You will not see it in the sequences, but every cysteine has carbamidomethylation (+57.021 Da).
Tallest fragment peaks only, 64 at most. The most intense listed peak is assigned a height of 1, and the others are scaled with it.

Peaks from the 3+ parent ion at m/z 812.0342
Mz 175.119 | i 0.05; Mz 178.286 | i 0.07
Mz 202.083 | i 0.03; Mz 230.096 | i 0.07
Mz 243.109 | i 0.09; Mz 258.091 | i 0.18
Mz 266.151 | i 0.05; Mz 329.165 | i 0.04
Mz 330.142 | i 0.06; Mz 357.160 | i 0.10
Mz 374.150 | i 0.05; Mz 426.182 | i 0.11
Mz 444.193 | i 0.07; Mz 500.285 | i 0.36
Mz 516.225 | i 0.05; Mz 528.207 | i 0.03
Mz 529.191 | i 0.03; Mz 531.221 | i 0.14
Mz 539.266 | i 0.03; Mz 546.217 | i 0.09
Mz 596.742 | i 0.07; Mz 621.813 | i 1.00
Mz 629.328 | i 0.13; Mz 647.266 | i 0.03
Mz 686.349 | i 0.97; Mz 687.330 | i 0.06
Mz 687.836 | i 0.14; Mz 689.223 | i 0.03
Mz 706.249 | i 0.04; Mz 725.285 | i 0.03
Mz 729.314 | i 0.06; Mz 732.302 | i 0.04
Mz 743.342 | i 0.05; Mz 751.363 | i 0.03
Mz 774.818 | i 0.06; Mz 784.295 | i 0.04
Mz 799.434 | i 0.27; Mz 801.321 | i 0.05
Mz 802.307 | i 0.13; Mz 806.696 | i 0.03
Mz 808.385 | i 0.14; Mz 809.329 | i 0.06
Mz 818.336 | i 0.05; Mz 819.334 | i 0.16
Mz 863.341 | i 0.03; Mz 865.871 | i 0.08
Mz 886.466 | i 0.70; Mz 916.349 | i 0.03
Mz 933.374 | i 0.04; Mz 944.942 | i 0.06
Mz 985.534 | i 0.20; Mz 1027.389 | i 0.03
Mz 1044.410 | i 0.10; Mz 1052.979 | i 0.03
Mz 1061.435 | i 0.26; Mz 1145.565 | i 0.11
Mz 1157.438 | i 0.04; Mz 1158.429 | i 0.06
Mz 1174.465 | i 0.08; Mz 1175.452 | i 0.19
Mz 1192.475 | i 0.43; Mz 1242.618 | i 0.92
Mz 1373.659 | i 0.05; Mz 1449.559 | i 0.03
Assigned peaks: y1 = 175.119; b2 = 202.083; internal PC-CO = 230.096; internal NQ = 243.109; internal PC = 258.091; b3 = 330.142; internal QMP = 357.160; internal NQM = 374.150; internal PCVS = 444.193; y4 = 500.285; internal CINQ = 516.225; b5-H2O = 528.207; b5-NH3 = 529.191; b5 = 546.217; y11++ = 621.813; y5 = 629.328; y6 = 686.349; y12++ = 687.330; b6-NH3 = 689.223; b6 = 706.249; y13++ = 751.363; y7 = 799.434; b7-H2O = 801.321; b7-NH3 = 802.307; y14++ = 808.385; b7 = 819.334; y8 = 886.466; b8-NH3 = 916.349; b8 = 933.374; y16++ = 944.942; y9 = 985.534; b9-NH3 = 1044.410; y18++ = 1052.979; b9 = 1061.435; y10 = 1145.565; b10-H2O = 1174.465; b10-NH3 = 1175.452; b10 = 1192.475; y11 = 1242.618; y12 = 1373.659; b12 = 1449.559
Peptide candidates:
- SNQN[Deamidated]TCINQMPCVSLGEPVER (prob. 0.75)
Measured neutral mass: 2433.081 Da

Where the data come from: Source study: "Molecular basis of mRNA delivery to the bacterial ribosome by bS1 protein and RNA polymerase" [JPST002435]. Taxon: Escherichia coli. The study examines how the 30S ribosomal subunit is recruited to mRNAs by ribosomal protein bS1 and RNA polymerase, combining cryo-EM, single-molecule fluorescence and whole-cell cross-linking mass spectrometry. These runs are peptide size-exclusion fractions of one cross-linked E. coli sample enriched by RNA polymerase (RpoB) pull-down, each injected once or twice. Sample details: fraction: peptide SEC fraction 10. Protease: trypsin. Instrument: Orbitrap Fusion Lumos, HCD.